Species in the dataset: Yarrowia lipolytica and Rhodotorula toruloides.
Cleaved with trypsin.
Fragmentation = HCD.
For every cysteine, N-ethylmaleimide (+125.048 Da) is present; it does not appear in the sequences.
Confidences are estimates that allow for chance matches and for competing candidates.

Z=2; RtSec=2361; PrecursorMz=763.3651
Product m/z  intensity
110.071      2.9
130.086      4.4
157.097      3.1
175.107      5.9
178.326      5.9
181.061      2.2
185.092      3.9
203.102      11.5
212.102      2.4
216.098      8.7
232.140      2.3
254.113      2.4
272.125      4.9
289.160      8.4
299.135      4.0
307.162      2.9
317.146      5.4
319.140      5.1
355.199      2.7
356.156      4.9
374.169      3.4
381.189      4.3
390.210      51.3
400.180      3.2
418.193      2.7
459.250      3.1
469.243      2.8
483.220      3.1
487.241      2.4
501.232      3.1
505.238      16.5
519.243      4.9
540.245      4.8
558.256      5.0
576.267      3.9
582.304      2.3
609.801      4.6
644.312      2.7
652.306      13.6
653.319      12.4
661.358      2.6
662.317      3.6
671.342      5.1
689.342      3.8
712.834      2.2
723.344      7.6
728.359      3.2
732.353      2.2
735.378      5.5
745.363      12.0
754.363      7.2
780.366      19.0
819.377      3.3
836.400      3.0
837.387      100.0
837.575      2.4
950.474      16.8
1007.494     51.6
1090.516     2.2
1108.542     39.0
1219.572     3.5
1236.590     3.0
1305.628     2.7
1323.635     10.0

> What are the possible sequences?
TTSQTGIGGAFN(+0.98)TGGR
Certainty: 99%
Other possibilities: none

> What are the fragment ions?
175.107 -> a2; 185.092 -> b2-H2O; 203.102 -> b2; 216.098 -> int. SQ; 232.140 -> y2; 272.125 -> b3-H2O; 289.160 -> y3; 299.135 -> int. TSQ-H2O; 317.146 -> int. TSQ; 374.169 -> int. SQTG; 390.210 -> y4; 400.180 -> b4-H2O; 418.193 -> b4; 501.232 -> b5-H2O; 505.238 -> y5; 519.243 -> b5; 558.256 -> b6-H2O; 576.267 -> b6; 609.801 -> y13-H2O^2+; 652.306 -> y6; 653.319 -> y14-H2O^2+; 661.358 -> a7; 662.317 -> y14^2+; 671.342 -> b7-H2O; 689.342 -> b7; 712.834 -> y15^2+; 723.344 -> y7; 728.359 -> b8-H2O; 754.363 -> parent-H2O^2+; 780.366 -> y8; 819.377 -> y9-H2O; 837.387 -> y9; 950.474 -> y10; 1007.494 -> y11; 1090.516 -> y12-H2O; 1108.542 -> y12; 1219.572 -> b13-H2O; 1236.590 -> y13; 1305.628 -> y14-H2O; 1323.635 -> y14

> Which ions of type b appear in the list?
b2, b4, b5, b6 and b7.

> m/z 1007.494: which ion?
It is y11 at m/z 1007.494: the last 11 residues (GIGGAFNTGGR), charge 1+.

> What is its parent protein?
RHTO0S14e01486g1_1 (RHTO0S_14e01486g, A0A061BBG3, Rhodotorula toruloides), residues 1091 to 1106; number of other genes with the same peptide: 2.

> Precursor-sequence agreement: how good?
That is an error of -0.8 ppm, since the calculated m/z is 763.3657.